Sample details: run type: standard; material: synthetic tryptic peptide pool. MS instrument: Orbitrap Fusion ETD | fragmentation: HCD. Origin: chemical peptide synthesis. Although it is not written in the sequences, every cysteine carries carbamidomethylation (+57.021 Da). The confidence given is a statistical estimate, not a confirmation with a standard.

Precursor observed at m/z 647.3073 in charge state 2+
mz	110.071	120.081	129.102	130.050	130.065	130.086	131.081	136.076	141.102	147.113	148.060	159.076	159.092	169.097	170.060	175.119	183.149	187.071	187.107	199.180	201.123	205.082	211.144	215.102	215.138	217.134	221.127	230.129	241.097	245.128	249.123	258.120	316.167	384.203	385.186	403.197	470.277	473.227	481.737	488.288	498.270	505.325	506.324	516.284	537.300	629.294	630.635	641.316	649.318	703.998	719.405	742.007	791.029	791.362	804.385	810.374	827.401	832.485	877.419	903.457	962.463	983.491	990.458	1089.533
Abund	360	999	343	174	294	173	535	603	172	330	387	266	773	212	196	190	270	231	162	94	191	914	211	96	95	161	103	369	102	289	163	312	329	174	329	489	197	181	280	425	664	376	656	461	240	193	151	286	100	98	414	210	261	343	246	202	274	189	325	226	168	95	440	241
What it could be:
* WAFVHWYVGE, high
Modified residues: none
Molecular formula: C66H80N14O14
Calculated monoisotopic mass: 1292.5978 Da
Share of listed intensity explained: 35%
Labelled peaks: 148.060 y1, 205.082 y2, 258.120 b2, 641.316 b5, 827.401 b6, 990.458 b7, 1089.533 b8, 130.050 y1-H2O, 187.071 y2-H2O, 230.129 a2, 962.463 a7, 384.203 internal FVH, 110.071 immonium H, 120.081 immonium F, 136.076 immonium Y, 159.092 immonium W